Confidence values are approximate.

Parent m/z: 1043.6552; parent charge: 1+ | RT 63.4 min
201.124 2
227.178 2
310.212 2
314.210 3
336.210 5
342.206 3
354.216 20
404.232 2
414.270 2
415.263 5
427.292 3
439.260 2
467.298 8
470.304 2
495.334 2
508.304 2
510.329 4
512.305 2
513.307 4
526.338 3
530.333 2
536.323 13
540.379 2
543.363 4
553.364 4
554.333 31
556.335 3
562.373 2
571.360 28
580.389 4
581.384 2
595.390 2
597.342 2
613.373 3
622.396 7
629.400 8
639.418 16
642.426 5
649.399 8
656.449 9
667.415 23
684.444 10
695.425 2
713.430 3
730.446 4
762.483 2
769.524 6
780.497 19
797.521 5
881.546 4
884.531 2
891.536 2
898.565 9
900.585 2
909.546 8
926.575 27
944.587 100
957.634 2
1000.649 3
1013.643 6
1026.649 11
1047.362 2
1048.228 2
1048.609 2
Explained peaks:
b2 201.124
b3 314.210
y3-H2O 342.206
b4 415.263
a5 543.363
b5-NH3 554.333
b5 571.360
y5 629.400
a6 656.449
b6-NH3 667.415
b6 684.444
y6-NH3 713.430
y6 730.446
a7 769.524
b7-NH3 780.497
b7 797.521
a8 898.565
b8-NH3 909.546
b8 926.575
What it could be:
- SLITRLLEV: 99%
Modifications: none
Monoisotopic mass: 1042.6386 Da
Mass error: +8.9 ppm
Bonds covered: 7 of 8
Source protein: Serine/threonine-protein phosphatase PP1-beta catalytic subunit (PPP1CB, P62140)
Protein positions: 10-18
Organism: Homo sapiens

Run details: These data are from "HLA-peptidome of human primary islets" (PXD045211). The sample material stems from Homo sapiens. Conditions of this sample: material: pancreatic islets; clinical group: non-diabetic donor; treatment: none (untreated); extract: HLA class I-bound peptides (W6/32 immunoprecipitation). No protease digestion was performed before the peptides were measured. Recorded on timsTOF SCP.